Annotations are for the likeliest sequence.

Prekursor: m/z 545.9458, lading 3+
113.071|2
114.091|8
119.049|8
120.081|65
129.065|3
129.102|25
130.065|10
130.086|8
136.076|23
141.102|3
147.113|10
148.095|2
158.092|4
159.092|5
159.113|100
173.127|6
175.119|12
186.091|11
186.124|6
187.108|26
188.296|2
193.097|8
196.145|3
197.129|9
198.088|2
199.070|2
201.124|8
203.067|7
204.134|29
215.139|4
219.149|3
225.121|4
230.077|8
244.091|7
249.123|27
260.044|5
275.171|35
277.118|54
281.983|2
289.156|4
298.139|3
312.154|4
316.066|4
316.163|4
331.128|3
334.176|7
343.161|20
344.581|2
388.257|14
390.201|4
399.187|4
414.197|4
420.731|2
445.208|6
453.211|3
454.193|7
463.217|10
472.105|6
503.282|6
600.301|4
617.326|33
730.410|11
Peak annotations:
* 147.11 = y1
* 204.13 = y2
* 275.17 = y3
* 388.26 = y4
* 503.28 = y5
* 617.33 = y6
* 730.41 = y7
* 187.11 = b2
* 334.18 = b3
* 463.22 = b4
* 129.10 = y1-H2O
* 130.09 = y1-NH3
* 186.12 = y2-H2O
* 600.30 = y6-NH3
* 420.73 = y8-H2O++
* 316.16 = b3-H2O
* 445.21 = b4-H2O
* 159.11 = a2
* 129.07 = int(AG)
* 173.13 = int(IS-CO)
* 201.12 = int(IS)
* 203.07 = int(SD)
* 230.08 = int(ND)
* 244.09 = int(DQ)
* 249.12 = int(FE-CO)
* 277.12 = int(FE)
* 331.13 = int(SDQ)
* 343.16 = int(IND)
* 390.20 = int(FEI)
* 414.20 = int(NDLA)
* 120.08 = F immonium
Best match: SVFEISDQINDLAGK [99%]
Molecular formula: C71H114N18O26
Precursor error: +0.2 ppm
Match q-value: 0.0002
Source protein: Dihydrolipoamide acetyltransferase component of pyruvate dehydrogenase complex (pdhC, A0A0B6AUJ8)
Position in protein: 319-333
Species: Priestia megaterium
Observed mass: 1634.816 Da

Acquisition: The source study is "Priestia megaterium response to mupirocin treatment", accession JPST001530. The biological material was derived from Priestia megaterium NBRC 15308 = ATCC 14581. Recorded for this sample: strain: NBRC 15308 (ATCC 14581). Digestion enzyme: trypsin. Which instrument? Q Exactive.